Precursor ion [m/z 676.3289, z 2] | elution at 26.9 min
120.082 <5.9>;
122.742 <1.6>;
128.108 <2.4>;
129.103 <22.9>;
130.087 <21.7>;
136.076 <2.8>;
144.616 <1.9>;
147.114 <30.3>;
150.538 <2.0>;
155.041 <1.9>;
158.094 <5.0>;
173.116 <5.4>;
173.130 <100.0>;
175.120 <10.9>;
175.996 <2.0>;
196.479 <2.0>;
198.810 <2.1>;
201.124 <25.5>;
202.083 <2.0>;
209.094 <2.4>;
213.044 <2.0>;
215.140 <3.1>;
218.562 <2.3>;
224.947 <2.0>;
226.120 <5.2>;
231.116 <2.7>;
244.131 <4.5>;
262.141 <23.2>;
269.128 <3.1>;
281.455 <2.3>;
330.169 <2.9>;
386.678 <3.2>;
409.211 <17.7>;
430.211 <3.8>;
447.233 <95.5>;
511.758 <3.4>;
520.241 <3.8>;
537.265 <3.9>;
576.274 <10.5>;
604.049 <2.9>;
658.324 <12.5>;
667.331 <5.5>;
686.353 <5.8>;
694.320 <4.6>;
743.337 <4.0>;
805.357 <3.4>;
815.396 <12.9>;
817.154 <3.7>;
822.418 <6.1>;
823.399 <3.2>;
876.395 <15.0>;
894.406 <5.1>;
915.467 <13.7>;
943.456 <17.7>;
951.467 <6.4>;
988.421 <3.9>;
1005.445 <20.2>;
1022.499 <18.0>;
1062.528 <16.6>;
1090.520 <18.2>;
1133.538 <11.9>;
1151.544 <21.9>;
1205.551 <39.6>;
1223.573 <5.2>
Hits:
1. SLEAEREQFDK - 0.99
Chemical formula: C57H90N16O22
Monoisotopic mass: 1350.6416 Da
Share of listed intensity explained: 64%
Order taken from the database: S1-L2
Interpreted peaks: a_2 173.130, b_10 1205.551, y_1 147.114, b_2 201.124, y_2 262.141, y_1-H2O 129.103, y_9 1151.544, y_1-NH3 130.087, b_9 1090.520, y_8 1022.499, y_3 409.211, b_8 943.456, a_9 1062.528, a_8 915.467, b_7 815.396, y_9-H2O 1133.538, y_9^2+ 576.274, y_7 951.467, y_6 822.418, immonium F 120.082, b_6 686.353, prec-H2O^2+ 667.331, y_2-H2O 244.131, y_4-NH3 520.241, y_8^2+ 511.758, b_3 330.169

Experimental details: Organism of origin: Homo sapiens. Fragmented using HCD.